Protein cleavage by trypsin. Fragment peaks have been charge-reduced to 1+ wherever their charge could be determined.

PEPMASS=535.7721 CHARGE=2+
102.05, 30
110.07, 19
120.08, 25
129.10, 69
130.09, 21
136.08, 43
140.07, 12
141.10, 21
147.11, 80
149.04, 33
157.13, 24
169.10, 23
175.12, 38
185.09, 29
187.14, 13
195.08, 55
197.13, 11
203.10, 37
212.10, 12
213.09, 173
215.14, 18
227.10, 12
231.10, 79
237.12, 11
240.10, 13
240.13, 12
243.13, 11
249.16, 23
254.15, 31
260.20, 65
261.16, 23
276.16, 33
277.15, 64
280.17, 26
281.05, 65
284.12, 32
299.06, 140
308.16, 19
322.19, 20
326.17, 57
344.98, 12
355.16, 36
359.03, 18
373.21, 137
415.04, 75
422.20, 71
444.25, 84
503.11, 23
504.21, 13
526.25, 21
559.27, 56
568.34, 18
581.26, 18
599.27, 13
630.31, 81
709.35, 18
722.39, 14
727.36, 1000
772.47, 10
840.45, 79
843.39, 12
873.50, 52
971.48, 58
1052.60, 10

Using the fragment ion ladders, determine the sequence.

Charge 2+ and m/z 535.7721 put the neutral mass of the precursor at 1069.530 Da.

From the C-terminus, the y series, with water plus one proton (19.018) as its origin:
y1 147.11: +128.09 = K
y2 276.16: +129.05 = E
y3 373.21: +97.05 = P
y4 444.25: +71.04 = A
y5 559.27: +115.02 = D
y6 630.31: +71.04 = A
y7 727.36: +97.05 = P
y8 840.45: +113.09 = L/I
Whole peptide (MH+) minus the last y ion: 230.09 = a gap that may be E + T (this step gives no order)

Partial sequence: [230.09]LPADAPEK. Read L as L or I.

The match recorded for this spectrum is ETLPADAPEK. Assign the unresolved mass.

ET accounts for the 230.09 gap (calc. 230.090).
Total: 1069.529 Da calculated, 1069.530 Da from the precursor.

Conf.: confident
Assigned peaks: y7 = 727.36, b2-H2O = 213.09, y3 = 373.21, y4 = 444.25, y6 = 630.31, y1 = 147.11, b2 = 231.10, y8 = 840.45, y1-H2O = 129.10, b3-H2O = 326.17, y5 = 559.27, a2 = 203.10, int(PADA) = 355.16, y2 = 276.16, int(PAD) = 284.12, a1 = 102.05, int(PA) = 169.10, int(PA-CO) = 141.10, y1-NH3 = 130.09, int(TL) = 215.14, y7-H2O = 709.35, int(PADAPE) = 581.26, int(TL-CO) = 187.14, int(PE) = 227.10, int(TL-H2O) = 197.13